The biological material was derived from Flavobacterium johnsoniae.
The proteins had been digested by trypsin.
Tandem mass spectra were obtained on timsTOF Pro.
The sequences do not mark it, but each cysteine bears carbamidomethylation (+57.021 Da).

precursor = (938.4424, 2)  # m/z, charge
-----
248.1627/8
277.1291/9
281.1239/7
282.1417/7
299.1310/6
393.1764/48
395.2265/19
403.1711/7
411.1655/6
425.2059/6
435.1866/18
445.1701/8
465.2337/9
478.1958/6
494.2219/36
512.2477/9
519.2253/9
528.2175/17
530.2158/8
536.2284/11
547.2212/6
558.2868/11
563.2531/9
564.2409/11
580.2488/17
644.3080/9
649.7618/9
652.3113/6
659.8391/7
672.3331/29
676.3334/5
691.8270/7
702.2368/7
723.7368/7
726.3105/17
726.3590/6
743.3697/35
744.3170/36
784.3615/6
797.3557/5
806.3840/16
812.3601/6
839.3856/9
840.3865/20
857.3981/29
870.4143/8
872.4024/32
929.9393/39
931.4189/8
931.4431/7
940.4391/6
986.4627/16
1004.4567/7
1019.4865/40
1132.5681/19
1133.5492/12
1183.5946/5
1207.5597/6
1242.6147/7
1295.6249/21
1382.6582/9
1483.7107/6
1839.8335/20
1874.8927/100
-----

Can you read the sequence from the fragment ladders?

Precursor m/z 938.4424, charge 2+, neutral mass 1874.870 Da.

y series, C-terminal residue first, counted from water plus a proton (19.018):
y2 248.1627: +229.1449 = a gap that fits K + T (order open)
y3 395.2265: +147.0638 = F
y4 558.2868: +163.0603 = Y
y5 672.3331: +114.0463 = N
y6 743.3697: +71.0366 = A
y7 872.4024: +129.0327 = E
y8 1019.4865: +147.0841 = F
y9 1132.5681: +113.0816 = L/I
y10 1295.6249: +163.0568 = Y
y11 1382.6582: +87.0333 = S
y12 1483.7107: +101.0525 = T
Between the last y ion and the whole peptide (MH+): 392.17 = a stretch of undetermined residues

b-ion ladder, read starting at the N-terminus, from a single proton (1.007):
b 393.1764: +392.1691 = a stretch of undetermined residues
b 494.2219: +101.0455 = T
b 744.3170: +250.0951 = a gap that fits S + Y (order open)
b 857.3981: +113.0811 = L/I
b 1004.4567: +147.0586 = F

What the steps support is <gap 392.1691>TSYLFEANYF<gap 229.1449>; they leave the rest open. L is written for L/I.

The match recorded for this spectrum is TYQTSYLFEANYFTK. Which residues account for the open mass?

392.1691 Da is TYQ, whose residues add up to 392.170.
229.1449 Da is TK, whose residues add up to 229.143.
Its calculated mass is 1874.873 Da, and the precursor gives 1874.870.

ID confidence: 99%
Identified fragments:
b3 393.1764
y8 1019.4865
precursor-NH3++ 929.9393
b4 494.2219
b6 744.3170
y6 743.3697
y7 872.4024
y5 672.3331
b7 857.3981
y10 1295.6249
b7-NH3 840.3865
y3 395.2265
y9 1132.5681
b6-H2O 726.3105
y13++ 806.3840
b8-H2O 986.4627
y4 558.2868
b5-H2O 563.2531
y11 1382.6582
TSYL internal 465.2337
b7-H2O 839.3856
y2 248.1627
b8 1004.4567
y11++ 691.8270
y12 1483.7107